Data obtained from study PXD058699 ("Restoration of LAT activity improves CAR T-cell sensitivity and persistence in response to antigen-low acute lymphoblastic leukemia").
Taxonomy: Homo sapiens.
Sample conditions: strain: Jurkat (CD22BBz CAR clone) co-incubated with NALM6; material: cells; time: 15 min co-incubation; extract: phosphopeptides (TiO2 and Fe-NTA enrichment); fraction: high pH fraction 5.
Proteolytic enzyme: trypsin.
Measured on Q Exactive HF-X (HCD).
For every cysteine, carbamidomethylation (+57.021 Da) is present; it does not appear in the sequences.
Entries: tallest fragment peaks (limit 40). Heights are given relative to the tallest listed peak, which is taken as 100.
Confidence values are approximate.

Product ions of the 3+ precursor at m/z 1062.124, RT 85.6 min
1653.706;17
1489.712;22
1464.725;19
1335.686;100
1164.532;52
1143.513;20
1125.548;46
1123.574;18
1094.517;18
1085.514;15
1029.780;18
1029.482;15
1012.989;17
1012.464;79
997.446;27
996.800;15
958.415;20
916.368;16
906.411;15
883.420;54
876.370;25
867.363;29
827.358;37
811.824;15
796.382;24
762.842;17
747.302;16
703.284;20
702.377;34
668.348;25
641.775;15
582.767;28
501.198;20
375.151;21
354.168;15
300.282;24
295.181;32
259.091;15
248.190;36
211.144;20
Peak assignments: y2 +NR[+6.0201] (295.181); y7 (796.382); y8 +S (883.420); y9 +E (1012.464); y10 +I (1125.548); y12 +PL (1335.686); y12++ (668.348); y13 +E (1464.725); b13-H3PO4++ (747.302); b14-H3PO4++ (811.824); int. PL (211.144); int. EE (259.091)
Ranking:
1) EDEIR[+6.0201]GHDEGS[+79.9663]S[+79.9663]LEEPLIESSEVADNR[+6.0201], strong
PTMs: a heavy SILAC label on R5, phosphorylation on S11, phosphorylation on S12 and a heavy SILAC label on R27; Chemical formula: C110[13C]12H196N36O59P2; Monoisotopic mass: 3183.3321 Da; Matched intensity: 42%; Taxon: Homo sapiens; Precursor neutral mass: 3183.350 Da